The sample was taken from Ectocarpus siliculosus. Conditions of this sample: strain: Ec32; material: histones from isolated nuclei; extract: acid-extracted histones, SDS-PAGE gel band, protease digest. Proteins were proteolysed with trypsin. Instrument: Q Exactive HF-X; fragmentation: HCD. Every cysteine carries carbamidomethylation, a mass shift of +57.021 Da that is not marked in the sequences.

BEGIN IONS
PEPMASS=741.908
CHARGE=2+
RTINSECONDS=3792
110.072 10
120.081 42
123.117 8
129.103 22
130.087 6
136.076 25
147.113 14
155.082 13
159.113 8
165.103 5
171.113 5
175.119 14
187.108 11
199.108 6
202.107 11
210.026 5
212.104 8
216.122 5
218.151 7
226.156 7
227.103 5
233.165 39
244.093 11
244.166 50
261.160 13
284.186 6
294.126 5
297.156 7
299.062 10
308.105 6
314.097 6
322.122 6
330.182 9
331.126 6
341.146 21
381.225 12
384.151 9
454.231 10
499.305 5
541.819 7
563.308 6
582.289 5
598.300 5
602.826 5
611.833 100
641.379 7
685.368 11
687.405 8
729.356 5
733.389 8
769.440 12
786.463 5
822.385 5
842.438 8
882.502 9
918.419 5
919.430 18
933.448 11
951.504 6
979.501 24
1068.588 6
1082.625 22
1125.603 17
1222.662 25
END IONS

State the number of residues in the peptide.
A total of 13 residues.

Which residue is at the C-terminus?
K, lysine.

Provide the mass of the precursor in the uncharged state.
By the relation M = (m/z − 1.00728) × 2, M is 1481.801 Da.

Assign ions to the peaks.
147.113: y1+ +K; 244.166: y2+ +P; 381.225: y3+ +H; 641.379: y5+ +FL; 769.440: y6+ +Q; 1068.588: y9+ +GEI; 1125.603: y10+ +G; 563.308: y10++; 1222.662: y11+ +P; 611.833: y11++; 685.368: y12++ +F; 261.160: b2+ +IF; 842.438: b8+; 129.103: y1-H2O+; 130.087: y1-NH3+; 226.156: y2-H2O+; 602.826: y11-H2O++; 233.165: a2+; 733.389: precursor-NH3++; 155.082: internal-PG; 212.104: internal-PGG; 244.093: internal-GGE; 341.146: internal-PGGE; 454.231: internal-PGGEI; 582.289: internal-PGGEIQ; 110.072: imm. H; 120.081: imm. F

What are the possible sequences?
IFPGGEIQFLHPK, 0.99

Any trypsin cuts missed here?
Zero missed sites.